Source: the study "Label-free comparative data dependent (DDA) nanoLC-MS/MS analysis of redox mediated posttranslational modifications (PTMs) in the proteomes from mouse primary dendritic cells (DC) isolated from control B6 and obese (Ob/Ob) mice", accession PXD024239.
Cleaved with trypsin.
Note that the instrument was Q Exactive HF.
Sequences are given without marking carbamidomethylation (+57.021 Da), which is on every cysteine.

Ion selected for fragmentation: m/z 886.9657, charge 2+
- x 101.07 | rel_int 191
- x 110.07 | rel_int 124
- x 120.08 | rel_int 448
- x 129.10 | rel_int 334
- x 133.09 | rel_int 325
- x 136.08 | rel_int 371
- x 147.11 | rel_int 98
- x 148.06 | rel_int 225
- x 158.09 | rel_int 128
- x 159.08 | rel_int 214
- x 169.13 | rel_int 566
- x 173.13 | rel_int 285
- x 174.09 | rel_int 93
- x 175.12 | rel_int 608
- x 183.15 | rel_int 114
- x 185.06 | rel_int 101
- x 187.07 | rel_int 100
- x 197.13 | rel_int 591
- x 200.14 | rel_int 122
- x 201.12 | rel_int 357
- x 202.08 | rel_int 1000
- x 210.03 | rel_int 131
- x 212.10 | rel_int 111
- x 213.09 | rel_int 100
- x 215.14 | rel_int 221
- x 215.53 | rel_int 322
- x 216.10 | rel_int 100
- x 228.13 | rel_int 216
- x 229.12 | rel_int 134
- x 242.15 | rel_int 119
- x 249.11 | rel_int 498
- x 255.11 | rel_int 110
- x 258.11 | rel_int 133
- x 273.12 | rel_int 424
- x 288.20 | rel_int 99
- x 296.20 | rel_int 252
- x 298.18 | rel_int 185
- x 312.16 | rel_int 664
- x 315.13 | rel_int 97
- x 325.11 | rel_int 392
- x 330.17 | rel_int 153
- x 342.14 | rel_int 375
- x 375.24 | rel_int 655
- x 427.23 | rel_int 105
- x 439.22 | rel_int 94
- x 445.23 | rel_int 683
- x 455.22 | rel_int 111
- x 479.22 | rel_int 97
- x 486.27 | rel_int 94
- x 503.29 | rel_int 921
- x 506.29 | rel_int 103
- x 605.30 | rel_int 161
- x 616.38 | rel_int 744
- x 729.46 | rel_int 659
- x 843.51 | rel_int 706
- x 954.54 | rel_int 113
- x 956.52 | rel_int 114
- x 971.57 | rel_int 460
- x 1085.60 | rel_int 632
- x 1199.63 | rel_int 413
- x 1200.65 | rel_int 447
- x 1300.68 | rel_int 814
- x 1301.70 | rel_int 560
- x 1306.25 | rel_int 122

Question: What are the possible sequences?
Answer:
* SNASLTNNQNLIQSLR [99%]

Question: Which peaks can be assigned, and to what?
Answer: 175.12 [y(1)], 288.20 [y(2)], 375.24 [y(3)], 503.29 [y(4)], 616.38 [y(5)], 729.46 [y(6)], 843.51 [y(7)], 971.57 [y(8)], 1085.60 [y(9)], 202.08 [b(2)], 273.12 [b(3)], 158.09 [y(1)-NH3], 486.27 [y(4)-NH3], 954.54 [y(8)-NH3], 185.06 [b(2)-NH3], 255.11 [b(3)-H2O], 342.14 [b(4)-H2O], 455.22 [b(5)-H2O], 174.09 [a(2)], 159.08 [internal AS], 173.13 [internal SL-CO], 197.13 [internal LT-H2O], 200.14 [internal NL-CO], 201.12 [internal SL], 215.14 [internal LT], 216.10 [internal TN], 228.13 [internal NL], 242.15 [internal IQ], 101.07 [immonium Q]

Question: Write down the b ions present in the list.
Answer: b2 and b3.

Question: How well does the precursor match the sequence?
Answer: Expected m/z 886.9661; deviation -0.5 ppm.

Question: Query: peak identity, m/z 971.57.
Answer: mz=971.57; ion=y(8); description=the last 8 residues (QNLIQSLR), charge 1+